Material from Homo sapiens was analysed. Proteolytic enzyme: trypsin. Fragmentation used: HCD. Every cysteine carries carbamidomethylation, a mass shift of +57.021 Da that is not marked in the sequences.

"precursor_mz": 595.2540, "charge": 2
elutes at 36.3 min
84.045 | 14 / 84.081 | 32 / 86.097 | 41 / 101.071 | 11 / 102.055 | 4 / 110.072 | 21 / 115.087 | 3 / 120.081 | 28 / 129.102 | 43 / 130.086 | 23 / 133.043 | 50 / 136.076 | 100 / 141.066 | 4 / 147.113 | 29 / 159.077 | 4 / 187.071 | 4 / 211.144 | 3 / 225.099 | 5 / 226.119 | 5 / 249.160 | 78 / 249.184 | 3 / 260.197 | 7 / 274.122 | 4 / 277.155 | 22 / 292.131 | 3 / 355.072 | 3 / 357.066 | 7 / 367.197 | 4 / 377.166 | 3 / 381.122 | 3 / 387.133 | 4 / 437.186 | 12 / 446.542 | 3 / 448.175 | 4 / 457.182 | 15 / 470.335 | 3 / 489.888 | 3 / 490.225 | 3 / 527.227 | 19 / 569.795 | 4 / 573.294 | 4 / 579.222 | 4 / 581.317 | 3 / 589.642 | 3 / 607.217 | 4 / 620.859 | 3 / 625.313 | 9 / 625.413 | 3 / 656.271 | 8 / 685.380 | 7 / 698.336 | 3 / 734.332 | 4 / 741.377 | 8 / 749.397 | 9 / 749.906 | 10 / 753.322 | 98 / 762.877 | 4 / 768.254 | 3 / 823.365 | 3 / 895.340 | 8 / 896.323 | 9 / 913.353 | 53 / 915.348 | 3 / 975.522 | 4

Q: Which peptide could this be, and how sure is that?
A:
1. YLCPECGYK (99%)

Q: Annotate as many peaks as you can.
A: 84.045 [immonium E-H2O], 84.081 [immonium K-NH3], 86.097 [immonium L/I], 102.055 [immonium E], 129.102 [y1-H2O+], 130.086 [y1-NH3+], 133.043 [immonium C(cam)], 136.076 [immonium Y], 147.113 [y1+], 249.160 [a2+], 274.122 [internal LC], 277.155 [b2+], 367.197 [y3+], 377.166 [y6++], 381.122 [internal CGY], 387.133 [internal CPE], 437.186 [b3+], 448.175 [y7-H2O++], 457.182 [y7++], 527.227 [y4+], 607.217 [internal PECGY], 656.271 [y5+], 753.322 [y6+], 895.340 [y7-H2O+], 896.323 [y7-NH3+], 913.353 [y7+]